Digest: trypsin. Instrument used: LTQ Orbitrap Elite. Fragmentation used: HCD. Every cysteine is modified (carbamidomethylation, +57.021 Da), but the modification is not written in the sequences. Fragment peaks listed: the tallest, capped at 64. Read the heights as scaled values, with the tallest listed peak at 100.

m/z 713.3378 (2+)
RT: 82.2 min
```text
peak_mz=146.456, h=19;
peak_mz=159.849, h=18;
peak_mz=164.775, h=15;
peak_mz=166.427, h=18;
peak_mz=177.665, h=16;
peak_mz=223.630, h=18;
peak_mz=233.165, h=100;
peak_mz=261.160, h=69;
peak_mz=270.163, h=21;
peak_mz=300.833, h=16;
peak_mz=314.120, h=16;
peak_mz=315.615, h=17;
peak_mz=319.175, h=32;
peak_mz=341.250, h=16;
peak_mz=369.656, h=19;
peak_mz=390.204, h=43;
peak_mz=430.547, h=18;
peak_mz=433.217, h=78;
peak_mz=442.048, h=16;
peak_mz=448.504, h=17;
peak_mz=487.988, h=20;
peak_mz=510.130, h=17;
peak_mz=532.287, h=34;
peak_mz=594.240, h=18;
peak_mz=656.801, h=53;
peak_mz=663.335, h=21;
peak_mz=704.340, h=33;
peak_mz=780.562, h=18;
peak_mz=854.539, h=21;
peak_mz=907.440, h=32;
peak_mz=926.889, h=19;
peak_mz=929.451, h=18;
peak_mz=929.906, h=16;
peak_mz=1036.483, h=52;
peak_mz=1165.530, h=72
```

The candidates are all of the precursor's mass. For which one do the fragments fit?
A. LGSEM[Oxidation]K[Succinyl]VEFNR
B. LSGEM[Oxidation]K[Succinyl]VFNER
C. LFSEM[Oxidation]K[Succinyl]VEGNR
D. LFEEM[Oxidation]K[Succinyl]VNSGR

Answer D: LFEEM[Oxidation]K[Succinyl]VNSGR. Matches (b and y ions) = 1 for A, 1 for B, 3 for C and 9 for D.

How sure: very high, 99%
What each peak is: 233.165: a2 | 261.160: b2 | 319.175: y3 | 390.204: b3 | 433.217: y4 | 532.287: y5 | 656.801: y10 2+ | 704.340: parent-H2O 2+ | 907.440: y7 | 1036.483: y8 | 1165.530: y9